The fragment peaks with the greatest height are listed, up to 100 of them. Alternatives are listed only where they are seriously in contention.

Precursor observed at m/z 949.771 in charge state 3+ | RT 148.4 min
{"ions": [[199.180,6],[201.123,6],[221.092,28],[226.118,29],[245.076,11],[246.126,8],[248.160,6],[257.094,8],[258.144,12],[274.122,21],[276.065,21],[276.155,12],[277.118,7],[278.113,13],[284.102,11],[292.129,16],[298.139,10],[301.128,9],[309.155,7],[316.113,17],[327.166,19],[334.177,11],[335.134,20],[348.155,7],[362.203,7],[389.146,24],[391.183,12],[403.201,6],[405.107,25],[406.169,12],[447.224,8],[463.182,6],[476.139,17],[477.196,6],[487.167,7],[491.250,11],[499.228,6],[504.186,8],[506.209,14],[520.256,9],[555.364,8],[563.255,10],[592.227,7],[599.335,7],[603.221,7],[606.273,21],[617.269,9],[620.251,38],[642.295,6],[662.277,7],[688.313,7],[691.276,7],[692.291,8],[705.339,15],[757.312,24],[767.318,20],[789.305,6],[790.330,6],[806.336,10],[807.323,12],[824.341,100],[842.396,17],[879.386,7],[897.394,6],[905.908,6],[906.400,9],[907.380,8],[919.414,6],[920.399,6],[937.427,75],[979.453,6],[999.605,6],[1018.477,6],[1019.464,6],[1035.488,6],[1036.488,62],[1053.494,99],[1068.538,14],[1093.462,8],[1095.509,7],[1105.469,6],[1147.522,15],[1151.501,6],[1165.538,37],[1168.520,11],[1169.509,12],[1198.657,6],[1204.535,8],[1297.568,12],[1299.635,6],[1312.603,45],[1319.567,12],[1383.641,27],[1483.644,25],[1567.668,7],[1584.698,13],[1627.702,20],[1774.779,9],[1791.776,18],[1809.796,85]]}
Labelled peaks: b2 at 221.092, y4(2+) at 246.126, y2 at 248.160, int. YGA at 292.129, int. PQT-H2O at 309.155, int. PQT at 327.166, b3 at 334.177, int. NYG at 335.134, y3 at 362.203, int. NYGA at 406.169, y4 at 491.250, b4 at 520.256, int. PNHVD at 563.255, y5 at 606.273, b5-NH3 at 617.269, y6-NH3 at 688.313, y6 at 705.339, int. PQTWED at 757.312, y7 at 842.396, y9-H2O at 1035.488, y9 at 1053.494, y10-NH3 at 1151.501, y10 at 1168.520, y11 at 1297.568, y12 at 1483.644, y13-NH3 at 1567.668, y13 at 1584.698, y15-H2O at 1791.776, y15 at 1809.796
Peptide: GYIWNYGALPQTWEDPNHVDENTK
Conf.: almost certain
PTMs: none
Elemental formula: C129H179N33O41
Explained intensity: 35%
Bond coverage: 15 of 23
Organism: Schistosoma mansoni
Measured neutral mass: 2846.291 Da
Order not shown by the fragments: G1-Y2, N5-L9, P10-Q11, P16-N17, T23-K24

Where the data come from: Material from Schistosoma mansoni was analysed. Experimental condition: material: male head; time: adult, 45 days after mouse infection; sex: male. The digestion used trypsin.